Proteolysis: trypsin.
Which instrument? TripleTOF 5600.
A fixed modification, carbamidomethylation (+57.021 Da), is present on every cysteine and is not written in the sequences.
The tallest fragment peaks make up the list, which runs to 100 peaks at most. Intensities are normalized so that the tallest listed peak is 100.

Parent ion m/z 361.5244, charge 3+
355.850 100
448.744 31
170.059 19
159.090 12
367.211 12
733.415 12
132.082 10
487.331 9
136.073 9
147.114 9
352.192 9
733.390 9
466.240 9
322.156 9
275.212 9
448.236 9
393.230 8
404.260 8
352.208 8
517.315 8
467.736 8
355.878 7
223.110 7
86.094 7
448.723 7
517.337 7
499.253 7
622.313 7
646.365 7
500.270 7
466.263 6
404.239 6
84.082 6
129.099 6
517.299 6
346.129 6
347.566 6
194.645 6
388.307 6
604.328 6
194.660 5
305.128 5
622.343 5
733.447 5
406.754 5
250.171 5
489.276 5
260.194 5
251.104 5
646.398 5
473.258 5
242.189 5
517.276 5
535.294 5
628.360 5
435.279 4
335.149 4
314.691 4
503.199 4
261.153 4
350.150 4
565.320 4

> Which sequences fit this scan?
WYSEELKK
Certainty: very strong, 99%
Other contenders: none

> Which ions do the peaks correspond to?
parent-17(3+) 355.850; y7(2+) 448.744; imm(W) 159.090; y6(2+) 367.211; y6 733.415; y1 147.114; a2 322.156; y2 275.212; YS-28 internal 223.110; y4 517.337; imm(K-17) 84.082; SEE internal 346.129; y4-18(2+) 250.171; YS internal 251.104; LK internal 242.189; y5-18(2+) 314.691; b2 350.150

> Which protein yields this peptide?
Early endosome antigen 1 (EEA1, Q15075), residues 104 to 111.

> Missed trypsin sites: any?
Yes: after K7 (1 in all).